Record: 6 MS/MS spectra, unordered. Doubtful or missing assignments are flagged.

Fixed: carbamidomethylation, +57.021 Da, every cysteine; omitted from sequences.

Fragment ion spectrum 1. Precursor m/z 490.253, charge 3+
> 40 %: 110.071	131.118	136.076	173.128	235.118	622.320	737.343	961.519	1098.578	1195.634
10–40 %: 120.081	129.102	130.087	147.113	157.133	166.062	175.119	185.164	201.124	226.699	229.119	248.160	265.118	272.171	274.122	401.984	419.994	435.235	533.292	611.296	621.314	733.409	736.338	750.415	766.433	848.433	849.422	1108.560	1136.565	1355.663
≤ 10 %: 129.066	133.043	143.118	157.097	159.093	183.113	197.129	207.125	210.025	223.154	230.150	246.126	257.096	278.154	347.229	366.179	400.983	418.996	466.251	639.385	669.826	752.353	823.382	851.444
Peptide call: LCPHLDSIGEVTK
Confidence: 99%
Monoisotopic mass: 1467.7392 Da | Explained intensity: 41% | From protein: Ubiquitin carboxyl-terminal hydrolase 20 (USP20, Q9Y2K6)
Peak identities:
ion	m/z
y10	1098.58
y11	1195.63
y9	961.52
Imm-H	110.07
y5	533.29
b5	621.31
y1	147.11
y2	248.16
y8	848.43
b6	736.34
y1-H2O	129.10
y12	1355.66
b2	274.12
y1-NH3	130.09
b11(2+)	611.30
y7	733.41
y2-H2O	230.15
y3	347.23
Imm-C(cam)	133.04
a2	246.13
y12-NH3(2+)	669.83
b7	823.38
internal HLD	366.18

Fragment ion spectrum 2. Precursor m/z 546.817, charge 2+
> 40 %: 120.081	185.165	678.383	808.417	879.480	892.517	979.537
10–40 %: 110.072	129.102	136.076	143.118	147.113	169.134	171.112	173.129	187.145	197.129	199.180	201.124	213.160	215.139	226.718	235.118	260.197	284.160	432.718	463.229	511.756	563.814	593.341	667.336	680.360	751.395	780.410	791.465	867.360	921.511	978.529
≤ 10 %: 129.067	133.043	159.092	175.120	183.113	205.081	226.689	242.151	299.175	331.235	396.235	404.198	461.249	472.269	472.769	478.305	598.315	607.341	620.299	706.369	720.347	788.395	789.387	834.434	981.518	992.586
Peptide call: LSTIAEFALK
Confidence: 99%
Monoisotopic mass: 1091.6227 Da | Explained intensity: 35%
Peak identities:
ion	m/z
y6	678.38
y9	979.54
y8	892.52
Imm-F	120.08
y7	791.47
a2	173.13
b2	201.12
y1	147.11
b3-H2O	284.16
y1-H2O	129.10
y2	260.20
y3	331.24
y5	607.34
y4	478.31
b2-H2O	183.11
y7(2+)	396.24

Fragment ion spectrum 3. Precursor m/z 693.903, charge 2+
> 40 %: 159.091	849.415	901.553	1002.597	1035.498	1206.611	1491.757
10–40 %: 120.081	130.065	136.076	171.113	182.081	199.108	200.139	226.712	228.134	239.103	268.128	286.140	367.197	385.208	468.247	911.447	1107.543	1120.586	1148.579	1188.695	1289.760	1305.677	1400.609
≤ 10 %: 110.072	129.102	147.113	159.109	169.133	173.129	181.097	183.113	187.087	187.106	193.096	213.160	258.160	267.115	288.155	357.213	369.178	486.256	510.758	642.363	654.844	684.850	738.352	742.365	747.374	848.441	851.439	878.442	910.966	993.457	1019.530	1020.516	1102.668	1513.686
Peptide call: PTSVTPGLFQVLK
Confidence: 99%
Monoisotopic mass: 1385.7919 Da | Explained intensity: 36% | From protein: Solute carrier family 25 member 33 (SLC25A33, Q9BSK2)
Peak identities:
ion	m/z
y8	901.55
y9	1002.60
y11	1188.70
a2	171.11
b2	199.11
b3-H2O	268.13
b3	286.14
b4-H2O	367.20
Imm-F	120.08
b5-H2O	468.25
b4	385.21
y1-H2O	129.10
b5	486.26
a4	357.21
b2-H2O	181.10
internal PGLFQV	642.36
y1	147.11
internal TSV	288.16

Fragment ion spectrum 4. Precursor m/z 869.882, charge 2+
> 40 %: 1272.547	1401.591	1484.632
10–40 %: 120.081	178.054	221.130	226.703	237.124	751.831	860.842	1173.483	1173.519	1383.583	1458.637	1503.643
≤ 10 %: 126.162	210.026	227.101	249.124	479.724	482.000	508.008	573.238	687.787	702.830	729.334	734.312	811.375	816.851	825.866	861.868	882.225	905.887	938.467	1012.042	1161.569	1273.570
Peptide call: PEEVHHGEEEVETFA
Confidence: 85%
Monoisotopic mass: 1737.7482 Da | Explained intensity: 64%
Peak identities:
ion	m/z
b13-H2O	1484.63
b12	1401.59
b11	1272.55
b10	1173.48
b13(2+)	751.83
y2	237.12
Imm-F	120.08
b12-H2O	1383.58
internal TF-CO	221.13
b6	729.33
internal TF	249.12
b2	227.10

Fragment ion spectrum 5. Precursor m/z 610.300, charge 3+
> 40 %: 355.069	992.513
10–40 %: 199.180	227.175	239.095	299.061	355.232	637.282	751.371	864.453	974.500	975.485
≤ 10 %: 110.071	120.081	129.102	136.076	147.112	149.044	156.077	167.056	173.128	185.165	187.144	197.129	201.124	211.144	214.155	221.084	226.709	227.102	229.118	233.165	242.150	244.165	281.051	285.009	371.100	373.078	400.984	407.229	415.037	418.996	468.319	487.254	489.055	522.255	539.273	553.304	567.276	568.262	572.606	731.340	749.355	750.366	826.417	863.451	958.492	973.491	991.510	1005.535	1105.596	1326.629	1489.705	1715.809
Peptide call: LPEAADFGTTSSLHFVH
Confidence: 55%
Peak identities:
ion	m/z
y16(3+)	572.61
Imm-F	120.08
y1	156.08
y14	1489.71
y16	1715.81
y7	826.42
b2	211.14
y4	539.27
Imm-H	110.07

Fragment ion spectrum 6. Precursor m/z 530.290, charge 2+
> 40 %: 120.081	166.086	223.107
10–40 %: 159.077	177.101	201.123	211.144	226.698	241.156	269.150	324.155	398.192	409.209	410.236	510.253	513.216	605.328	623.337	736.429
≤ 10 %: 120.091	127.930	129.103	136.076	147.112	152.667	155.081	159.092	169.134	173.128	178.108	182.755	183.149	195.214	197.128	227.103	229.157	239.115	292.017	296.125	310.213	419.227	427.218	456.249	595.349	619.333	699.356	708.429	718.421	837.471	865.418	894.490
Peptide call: LPVPESITGF
Confidence: 99%
Monoisotopic mass: 1058.5648 Da | Explained intensity: 61% | From protein: CDGSH iron-sulfur domain-containing protein 2 (CISD2, Q8N5K1)
Peak identities:
ion	m/z
y1	166.09
Imm-F	120.08
y2	223.11
b6	623.34
y3	324.16
b6-H2O	605.33
b7	736.43
b2	211.14
internal TG	159.08
internal PVPES	510.25
internal SI	201.12
a7	708.43
internal PESI	427.22
internal SI-CO	173.13
b9	894.49
b8	837.47
internal PV-CO	169.13
internal PE	227.10
y4-H2O	419.23
b3	310.21
a2	183.15
internal PV	197.13

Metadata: This one is from Homo sapiens. The study asks which substrates the deubiquitinase USP20 binds in T-cell acute lymphoblastic leukemia, with HIF1A as the candidate. Protein cleavage by trypsin. The experiment used Orbitrap Exploris 480 as its mass spectrometer. Peaks come from MaxQuant's processed lists, in which most multiply charged fragments are given as 1+.